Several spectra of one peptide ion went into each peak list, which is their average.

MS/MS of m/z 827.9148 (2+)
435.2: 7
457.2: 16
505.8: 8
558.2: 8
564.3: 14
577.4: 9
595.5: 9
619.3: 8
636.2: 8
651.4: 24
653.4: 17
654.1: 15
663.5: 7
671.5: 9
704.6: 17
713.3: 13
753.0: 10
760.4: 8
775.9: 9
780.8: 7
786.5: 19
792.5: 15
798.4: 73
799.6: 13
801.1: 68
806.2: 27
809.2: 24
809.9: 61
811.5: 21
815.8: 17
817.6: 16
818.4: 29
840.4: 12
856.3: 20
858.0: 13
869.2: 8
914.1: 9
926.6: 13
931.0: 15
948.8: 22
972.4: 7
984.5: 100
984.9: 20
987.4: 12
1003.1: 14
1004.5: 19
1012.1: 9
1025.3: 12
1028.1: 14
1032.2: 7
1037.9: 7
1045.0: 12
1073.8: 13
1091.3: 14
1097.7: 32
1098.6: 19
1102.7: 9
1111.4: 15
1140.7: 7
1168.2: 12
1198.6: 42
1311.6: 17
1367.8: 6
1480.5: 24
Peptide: NDNLTLWFSEFIR [confident]
Calculated mass: 1653.8151 Da | Share of listed intensity explained: 38% | Protein match: Paired amphipathic helix protein pst3 (pst3, O74755) | Organism: Schizosaccharomyces pombe
Peak identities:
435.2: 7 [y3]
457.2: 16 [b4]
505.8: 8 [unknown]
558.2: 8 [b5]
564.3: 14 [y4]
577.4: 9 [unknown]
595.5: 9 [unknown]
619.3: 8 [unknown]
636.2: 8 [unknown]
651.4: 24 [y5]
653.4: 17 [b6-H2O]
654.1: 15 [unknown]
663.5: 7 [unknown]
671.5: 9 [unknown]
704.6: 17 [unknown]
713.3: 13 [y11 2+]
753.0: 10 [unknown]
760.4: 8 [unknown]
775.9: 9 [unknown]
780.8: 7 [unknown]
786.5: 19 [unknown]
792.5: 15 [unknown]
798.4: 73 [y6]
799.6: 13 [y6 iso1]
801.1: 68 [unknown]
806.2: 27 [unknown]
809.2: 24 [unknown]
809.9: 61 [unknown]
811.5: 21 [unknown]
815.8: 17 [unknown]
817.6: 16 [unknown]
818.4: 29 [unknown]
840.4: 12 [b7-NH3]
856.3: 20 [unknown]
858.0: 13 [unknown]
869.2: 8 [unknown]
914.1: 9 [unknown]
926.6: 13 [unknown]
931.0: 15 [unknown]
948.8: 22 [unknown]
972.4: 7 [unknown]
984.5: 100 [y7]
984.9: 20 [unknown]
987.4: 12 [b8-NH3]
1003.1: 14 [unknown]
1004.5: 19 [b8]
1012.1: 9 [unknown]
1025.3: 12 [unknown]
1028.1: 14 [unknown]
1032.2: 7 [unknown]
1037.9: 7 [unknown]
1045.0: 12 [unknown]
1073.8: 13 [unknown]
1091.3: 14 [unknown]
1097.7: 32 [y8]
1098.6: 19 [y8 iso1]
1102.7: 9 [unknown]
1111.4: 15 [unknown]
1140.7: 7 [unknown]
1168.2: 12 [unknown]
1198.6: 42 [y9]
1311.6: 17 [y10]
1367.8: 6 [b11]
1480.5: 24 [unknown]

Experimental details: The sample was obtained from Schizosaccharomyces pombe. The fragments were produced by CID. Low-resolution MS/MS; allow 0.5 m/z on fragment masses.